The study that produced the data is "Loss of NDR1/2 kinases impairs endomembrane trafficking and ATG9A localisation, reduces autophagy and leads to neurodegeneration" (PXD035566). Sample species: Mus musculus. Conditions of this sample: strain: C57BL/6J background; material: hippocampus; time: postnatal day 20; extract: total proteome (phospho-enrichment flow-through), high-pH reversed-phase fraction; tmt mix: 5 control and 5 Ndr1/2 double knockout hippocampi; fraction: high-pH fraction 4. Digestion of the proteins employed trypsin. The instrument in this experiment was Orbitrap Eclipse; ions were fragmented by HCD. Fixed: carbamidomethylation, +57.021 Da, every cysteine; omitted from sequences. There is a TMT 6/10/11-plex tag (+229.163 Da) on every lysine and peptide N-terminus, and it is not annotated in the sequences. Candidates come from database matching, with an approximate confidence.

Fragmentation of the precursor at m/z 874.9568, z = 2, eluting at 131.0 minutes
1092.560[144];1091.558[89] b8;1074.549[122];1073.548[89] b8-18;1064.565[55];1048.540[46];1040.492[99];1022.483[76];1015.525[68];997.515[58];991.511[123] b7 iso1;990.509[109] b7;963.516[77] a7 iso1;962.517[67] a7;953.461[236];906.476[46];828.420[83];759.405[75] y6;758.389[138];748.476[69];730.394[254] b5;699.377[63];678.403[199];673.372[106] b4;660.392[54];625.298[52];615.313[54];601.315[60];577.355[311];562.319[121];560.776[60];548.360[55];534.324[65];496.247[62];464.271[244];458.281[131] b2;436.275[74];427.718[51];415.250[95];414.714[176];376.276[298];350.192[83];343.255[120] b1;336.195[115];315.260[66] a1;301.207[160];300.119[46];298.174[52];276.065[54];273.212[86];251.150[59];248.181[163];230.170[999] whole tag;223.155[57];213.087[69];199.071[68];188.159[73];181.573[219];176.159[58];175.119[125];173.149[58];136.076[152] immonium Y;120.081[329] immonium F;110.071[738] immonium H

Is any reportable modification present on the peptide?
No, none.

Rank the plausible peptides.
LDTNGPYTHLIEF (prob. 98%)

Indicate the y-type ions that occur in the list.
y6.